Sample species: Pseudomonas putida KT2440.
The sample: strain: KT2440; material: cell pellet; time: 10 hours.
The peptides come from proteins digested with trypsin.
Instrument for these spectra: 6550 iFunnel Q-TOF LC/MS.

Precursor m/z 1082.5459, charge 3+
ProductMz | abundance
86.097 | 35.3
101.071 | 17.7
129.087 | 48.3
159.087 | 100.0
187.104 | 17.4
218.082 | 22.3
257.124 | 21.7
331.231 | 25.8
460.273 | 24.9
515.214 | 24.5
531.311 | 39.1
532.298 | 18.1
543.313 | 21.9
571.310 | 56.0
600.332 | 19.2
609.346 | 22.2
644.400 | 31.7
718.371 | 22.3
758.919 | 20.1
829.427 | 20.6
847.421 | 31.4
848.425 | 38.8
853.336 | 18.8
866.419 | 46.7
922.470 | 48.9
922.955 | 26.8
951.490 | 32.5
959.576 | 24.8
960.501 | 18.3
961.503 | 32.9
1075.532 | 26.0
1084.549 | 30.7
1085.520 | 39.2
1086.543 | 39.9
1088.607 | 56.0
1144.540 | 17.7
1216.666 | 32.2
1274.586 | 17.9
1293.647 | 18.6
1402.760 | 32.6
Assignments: {"86.097": "imm(L/I)", "101.071": "a2", "331.231": "y3", "460.273": "y4", "531.311": "y5", "543.313": "a6", "571.310": "b6", "600.332": "y11-NH3²⁺", "644.400": "y6", "718.371": "b7", "847.421": "b8", "959.576": "y9", "960.501": "b9", "1075.532": "b10", "1088.607": "y10", "1216.666": "y11", "1402.760": "y12"}
Suggested sequence: AGISELFELDAAEQQQLWQETTLLAEALK, 0.90
Mods: none
Elemental formula: C145H229N35O49
Theoretical neutral mass: 3244.6503 Da
Precursor error: -10.6 ppm
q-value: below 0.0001
Source protein: HIT domain-containing protein (PP_1207, Q88NK0)
Residues: 41-69
Species: Pseudomonas putida
Order taken from the database: A1-L6, A11-L17, T21-L23, A27-K29